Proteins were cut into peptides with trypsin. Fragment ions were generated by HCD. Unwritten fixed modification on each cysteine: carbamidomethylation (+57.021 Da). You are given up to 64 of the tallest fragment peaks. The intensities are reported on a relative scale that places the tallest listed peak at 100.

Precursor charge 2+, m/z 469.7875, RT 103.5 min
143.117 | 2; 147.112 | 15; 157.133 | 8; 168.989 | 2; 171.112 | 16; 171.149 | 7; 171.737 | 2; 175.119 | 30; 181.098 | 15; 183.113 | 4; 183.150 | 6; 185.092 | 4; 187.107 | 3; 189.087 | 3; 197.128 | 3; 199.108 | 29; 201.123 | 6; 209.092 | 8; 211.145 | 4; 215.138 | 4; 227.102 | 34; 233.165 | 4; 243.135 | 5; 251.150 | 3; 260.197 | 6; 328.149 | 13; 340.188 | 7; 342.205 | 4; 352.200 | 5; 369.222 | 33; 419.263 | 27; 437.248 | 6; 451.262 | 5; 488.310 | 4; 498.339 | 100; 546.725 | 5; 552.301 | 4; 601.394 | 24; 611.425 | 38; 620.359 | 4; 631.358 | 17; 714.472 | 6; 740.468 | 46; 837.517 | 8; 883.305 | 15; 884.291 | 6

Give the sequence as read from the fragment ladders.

The neutral mass calculated from the precursor m/z 469.7875 and charge 2+ is 937.560 Da.

y ladder, starting at 19.018 for water plus a proton, read from the C-terminus:
y1 175.119: +156.101 = R
y? 498.339: +323.220 = a gap (residues unknown)
y? 611.425: +113.086 = L/I
y? 740.468: +129.043 = E
y? 837.517: +97.049 = P
Subtracting the last y ion from MH+: 101.05 = T

Reading the b ions from the N-terminus, with a proton (1.007) as the start:
b2 199.108: +198.101 = a gap that fits P + T (order open)
b3 328.149: +129.041 = E

What the steps support is TPEL{323.220}R; they leave the rest open. L = Leu or Ile.

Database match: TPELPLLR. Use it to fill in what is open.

PLL weighs 323.221, for the gap of 323.220.
Calculated mass 937.560 Da; observed 937.560 Da.

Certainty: 99%
Peak annotations: 171.11 (a2), 175.12 (y1), 181.10 (b2-18), 183.15 (internal LP-28), 199.11 (b2), 209.09 (internal PE-18), 211.15 (internal LP), 215.14 (internal EL-28), 227.10 (internal PE), 243.14 (internal EL), 328.15 (b3), 340.19 (internal PEL), 419.26 (y7^2+), 498.34 (y4), 611.43 (y5), 740.47 (y6), 837.52 (y7)